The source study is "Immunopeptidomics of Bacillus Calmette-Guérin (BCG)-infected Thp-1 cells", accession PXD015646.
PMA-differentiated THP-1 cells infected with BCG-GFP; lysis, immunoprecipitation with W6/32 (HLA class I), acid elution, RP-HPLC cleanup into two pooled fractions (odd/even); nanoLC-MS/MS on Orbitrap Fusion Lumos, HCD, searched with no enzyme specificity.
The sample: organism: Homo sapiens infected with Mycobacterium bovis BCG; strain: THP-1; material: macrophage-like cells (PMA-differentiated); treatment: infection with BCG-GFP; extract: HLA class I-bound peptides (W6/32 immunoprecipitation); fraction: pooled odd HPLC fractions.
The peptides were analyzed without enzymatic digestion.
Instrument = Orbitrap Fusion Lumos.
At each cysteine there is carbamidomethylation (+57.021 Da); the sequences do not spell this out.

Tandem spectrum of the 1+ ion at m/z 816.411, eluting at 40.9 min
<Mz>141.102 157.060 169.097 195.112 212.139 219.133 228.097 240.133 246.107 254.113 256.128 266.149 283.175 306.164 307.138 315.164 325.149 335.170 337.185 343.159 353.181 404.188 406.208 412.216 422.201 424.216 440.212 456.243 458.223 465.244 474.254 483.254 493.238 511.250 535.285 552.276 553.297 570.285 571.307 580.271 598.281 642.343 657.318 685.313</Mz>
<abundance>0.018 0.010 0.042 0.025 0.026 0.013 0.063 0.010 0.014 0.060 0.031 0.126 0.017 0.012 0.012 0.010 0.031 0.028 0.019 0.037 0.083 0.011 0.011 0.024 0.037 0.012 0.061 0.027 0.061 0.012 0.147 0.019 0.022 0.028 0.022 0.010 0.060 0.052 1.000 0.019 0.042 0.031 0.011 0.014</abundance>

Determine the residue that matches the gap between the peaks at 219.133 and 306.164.
Gap of 87.031 observed, consistent with residue mass 87.032 for serine (S).

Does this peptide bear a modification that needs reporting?
Negative.

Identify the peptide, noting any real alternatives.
{"SSAPPASSL": 0.90, "SSAPPASSI": 0.05}
Mass alone cannot separate the I and L versions.

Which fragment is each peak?
141.102  int. AP-CO
169.097  int. AP
195.112  int. PP
219.133  y2
246.107  b3
256.128  int. SAP
266.149  int. APP
306.164  y3
315.164  a4
325.149  b4-H2O
337.185  int. APPA
343.159  b4
353.181  int. SAPP
412.216  a5
422.201  b5-H2O
440.212  b5
456.243  y5-H2O
474.254  y5
483.254  a6
493.238  b6-H2O
511.250  b6
553.297  y6-H2O
570.285  a7
571.307  y6
580.271  b7-H2O
598.281  b7
642.343  y7
657.318  a8
685.313  b8

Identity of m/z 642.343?
Peak at m/z 642.343, assigned y7: the last 7 residues (APPASSL), charge 1+.